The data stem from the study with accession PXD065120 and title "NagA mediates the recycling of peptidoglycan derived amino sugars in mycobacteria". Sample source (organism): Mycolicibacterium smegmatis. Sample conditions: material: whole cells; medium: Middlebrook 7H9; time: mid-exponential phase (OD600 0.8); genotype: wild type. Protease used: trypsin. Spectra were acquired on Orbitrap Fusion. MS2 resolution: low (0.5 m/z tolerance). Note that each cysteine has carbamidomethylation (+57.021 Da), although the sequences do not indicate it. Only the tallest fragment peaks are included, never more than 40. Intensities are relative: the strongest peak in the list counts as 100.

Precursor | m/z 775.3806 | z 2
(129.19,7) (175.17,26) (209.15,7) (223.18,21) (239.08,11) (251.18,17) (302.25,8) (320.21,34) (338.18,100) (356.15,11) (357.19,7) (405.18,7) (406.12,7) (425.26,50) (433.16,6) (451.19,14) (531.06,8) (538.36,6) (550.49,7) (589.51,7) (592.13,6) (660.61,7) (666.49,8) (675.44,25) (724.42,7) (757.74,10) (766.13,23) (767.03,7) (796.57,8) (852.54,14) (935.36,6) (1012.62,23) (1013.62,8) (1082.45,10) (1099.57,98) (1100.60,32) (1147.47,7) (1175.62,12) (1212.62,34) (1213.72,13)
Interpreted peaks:
y1 +R: 175.17
y3 +HL: 425.26
y6 +ALD: 724.42
y8 +GA: 852.54
y9 +C: 1012.62
y10 +S: 1099.57
y10^2: 550.49
y11 +I: 1212.62
y12^2 +H: 675.44
b3 +EAH: 338.18
b4 +I: 451.19
b5 +S: 538.36
y10-17: 1082.45
y12-18^2: 666.49
b3-18: 320.21
b4-18: 433.16
precursor-18^2: 766.13
y9 isotope: 1013.62
y10 isotope: 1100.60
y11 isotope: 1213.72
Possible identities:
- EAHISCGAALDHLR - 0.99
Explained intensity: 75%
Cleavages seen: 8 of 13
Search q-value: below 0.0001
Observed mass: 1548.747 Da